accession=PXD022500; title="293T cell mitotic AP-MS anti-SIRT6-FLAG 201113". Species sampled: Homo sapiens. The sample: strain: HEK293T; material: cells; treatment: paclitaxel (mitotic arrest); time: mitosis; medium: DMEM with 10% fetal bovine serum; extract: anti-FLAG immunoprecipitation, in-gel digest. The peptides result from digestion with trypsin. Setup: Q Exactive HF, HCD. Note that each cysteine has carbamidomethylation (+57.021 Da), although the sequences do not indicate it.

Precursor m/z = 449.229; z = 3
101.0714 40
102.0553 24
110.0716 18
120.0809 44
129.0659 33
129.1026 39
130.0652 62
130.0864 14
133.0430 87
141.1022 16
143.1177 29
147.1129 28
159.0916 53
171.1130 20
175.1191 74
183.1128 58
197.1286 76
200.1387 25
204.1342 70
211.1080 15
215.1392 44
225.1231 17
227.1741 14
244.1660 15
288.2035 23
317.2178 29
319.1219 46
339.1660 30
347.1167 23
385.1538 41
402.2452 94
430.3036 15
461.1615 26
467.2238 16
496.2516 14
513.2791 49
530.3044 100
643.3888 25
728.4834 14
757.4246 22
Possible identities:
- EICWNLQNIR (confidence 99%)
Mods: only the fixed ones
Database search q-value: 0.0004
Residues the ladder does not order: E1-W4
Peak identities: 101.0714 imm(Q); 102.0553 a(1); 133.0430 imm(C(cam)); 159.0916 imm(W); 175.1191 y(1); 215.1392 a(2); 225.1231 b(2)-18; 288.2035 y(2); 385.1538 b(3)-18; 402.2452 y(3); 461.1615 int CWN; 513.2791 y(4)-17; 530.3044 y(4); 643.3888 y(5); 757.4246 y(6)